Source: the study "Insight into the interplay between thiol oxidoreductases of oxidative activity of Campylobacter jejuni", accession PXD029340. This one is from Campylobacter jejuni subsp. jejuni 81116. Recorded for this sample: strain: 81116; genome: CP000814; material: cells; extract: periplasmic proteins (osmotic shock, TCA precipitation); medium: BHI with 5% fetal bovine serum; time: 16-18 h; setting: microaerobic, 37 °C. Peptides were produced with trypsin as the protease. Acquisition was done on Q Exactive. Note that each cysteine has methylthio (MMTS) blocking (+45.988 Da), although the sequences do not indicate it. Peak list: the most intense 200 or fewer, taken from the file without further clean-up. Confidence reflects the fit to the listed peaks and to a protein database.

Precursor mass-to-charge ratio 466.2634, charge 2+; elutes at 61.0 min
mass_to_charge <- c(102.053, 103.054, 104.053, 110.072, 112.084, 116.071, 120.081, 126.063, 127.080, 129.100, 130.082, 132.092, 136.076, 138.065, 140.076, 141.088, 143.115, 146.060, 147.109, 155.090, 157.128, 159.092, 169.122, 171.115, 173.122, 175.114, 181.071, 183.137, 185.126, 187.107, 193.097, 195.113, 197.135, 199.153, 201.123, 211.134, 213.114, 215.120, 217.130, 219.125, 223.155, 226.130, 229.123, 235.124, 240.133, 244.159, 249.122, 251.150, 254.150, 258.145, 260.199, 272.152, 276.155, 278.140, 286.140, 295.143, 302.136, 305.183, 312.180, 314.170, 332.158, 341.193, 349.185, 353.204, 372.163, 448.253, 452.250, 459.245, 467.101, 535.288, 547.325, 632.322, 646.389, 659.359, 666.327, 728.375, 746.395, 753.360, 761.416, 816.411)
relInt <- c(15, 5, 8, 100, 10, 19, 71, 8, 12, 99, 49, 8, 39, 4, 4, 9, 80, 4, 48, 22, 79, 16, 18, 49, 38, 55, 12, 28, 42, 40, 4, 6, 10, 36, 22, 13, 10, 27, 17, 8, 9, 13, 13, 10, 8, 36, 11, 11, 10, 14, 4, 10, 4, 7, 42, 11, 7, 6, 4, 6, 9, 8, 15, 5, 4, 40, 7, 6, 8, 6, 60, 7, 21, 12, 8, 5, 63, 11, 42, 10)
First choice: GLDVVVSSR
How sure: 99%
Modifications: none
Mass error: -1.3 ppm
Share of listed intensity explained: 17%
Cleavages seen: 5 of 8
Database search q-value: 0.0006
Order not shown by the fragments: G1-L2, S7-R9
Peak labels: y5 (547.325), b2 (171.115), y7 (761.416), b3 (286.140), y4 (448.253), y6 (646.389), y3 (349.185), a3 (258.145), y3-NH3 (332.158)